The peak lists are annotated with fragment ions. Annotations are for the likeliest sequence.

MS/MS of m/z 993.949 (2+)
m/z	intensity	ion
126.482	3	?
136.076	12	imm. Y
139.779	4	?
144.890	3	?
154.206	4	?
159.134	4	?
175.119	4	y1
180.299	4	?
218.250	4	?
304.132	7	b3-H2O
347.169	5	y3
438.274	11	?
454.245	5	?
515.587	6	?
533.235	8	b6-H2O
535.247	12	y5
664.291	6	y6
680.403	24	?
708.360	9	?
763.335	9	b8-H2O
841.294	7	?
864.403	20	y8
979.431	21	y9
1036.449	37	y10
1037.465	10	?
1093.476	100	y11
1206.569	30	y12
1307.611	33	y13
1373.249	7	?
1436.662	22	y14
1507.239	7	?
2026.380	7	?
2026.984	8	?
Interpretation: ASYTGAETLGGN(+0.98)TVESTGDR
Confidence: 99%
Mods: deamidation on N12
Molecular formula: C80H127N23O36
Monoisotopic mass: 1985.8814 Da
Cleavages seen: 11 of 19
Source protein: Tumor necrosis factor receptor superfamily member 27 (EDA2R, Q9HAV5)
Precursor neutral mass: 1985.883 Da

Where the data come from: Material from Homo sapiens was analysed. The fragmentation method was HCD.